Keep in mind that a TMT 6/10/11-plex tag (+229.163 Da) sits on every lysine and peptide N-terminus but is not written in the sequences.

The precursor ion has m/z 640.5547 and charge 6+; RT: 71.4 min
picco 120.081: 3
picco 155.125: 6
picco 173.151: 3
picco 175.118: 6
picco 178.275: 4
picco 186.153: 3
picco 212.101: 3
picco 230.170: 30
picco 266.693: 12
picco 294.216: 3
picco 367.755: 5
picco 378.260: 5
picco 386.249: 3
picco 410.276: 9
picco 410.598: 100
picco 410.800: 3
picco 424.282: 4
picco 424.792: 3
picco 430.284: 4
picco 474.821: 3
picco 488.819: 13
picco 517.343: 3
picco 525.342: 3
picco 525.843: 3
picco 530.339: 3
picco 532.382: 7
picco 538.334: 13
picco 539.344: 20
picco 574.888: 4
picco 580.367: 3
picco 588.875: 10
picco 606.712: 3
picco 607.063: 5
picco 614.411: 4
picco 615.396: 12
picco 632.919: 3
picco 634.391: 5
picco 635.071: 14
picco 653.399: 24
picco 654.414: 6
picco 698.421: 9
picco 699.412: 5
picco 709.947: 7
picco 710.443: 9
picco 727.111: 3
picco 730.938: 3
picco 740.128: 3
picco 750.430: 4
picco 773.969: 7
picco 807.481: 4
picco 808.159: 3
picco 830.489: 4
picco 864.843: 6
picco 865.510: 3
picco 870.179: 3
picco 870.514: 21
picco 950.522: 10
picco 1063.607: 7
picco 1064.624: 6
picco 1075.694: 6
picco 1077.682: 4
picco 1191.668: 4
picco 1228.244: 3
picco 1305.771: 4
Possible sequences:
* KFLETVELQISLKNYDPQKDKR: confident
Mods: only the fixed ones | Elemental formula: C161[13C]20H298N37[15N]5O47 | Calculated mass: 3837.2742 Da | Mass error: +2.7 ppm | Intensity explained: 63% | Bonds covered: 13 of 21 | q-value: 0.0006 | Precursor neutral mass: 3837.285 Da
Ion assignments:
m/z 120.081: immonium F
m/z 175.118: y1
m/z 230.170: intact tag
m/z 266.693: y2²⁺
m/z 294.216: b1²⁺
m/z 367.755: b2²⁺
m/z 410.598: y6³⁺
m/z 488.819: b4²⁺
m/z 530.339: b5-H2O²⁺
m/z 532.382: y2
m/z 539.344: b5²⁺
m/z 580.367: b6-NH3²⁺
m/z 588.875: b6²⁺
m/z 615.396: y6²⁺
m/z 653.399: b7²⁺
m/z 709.947: b8²⁺
m/z 710.443: b8²⁺ iso1
m/z 727.111: y12³⁺
m/z 773.969: b9²⁺
m/z 807.481: y14³⁺
m/z 865.510: b11-NH3²⁺
m/z 870.514: b16³⁺
m/z 1064.624: b19³⁺
m/z 1077.682: b5
m/z 1305.771: b7

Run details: The study covers Homo sapiens and Rattus norvegicus. The peptides result from digestion with Arg-C. MS instrument: Orbitrap Fusion Lumos | fragmentation: HCD.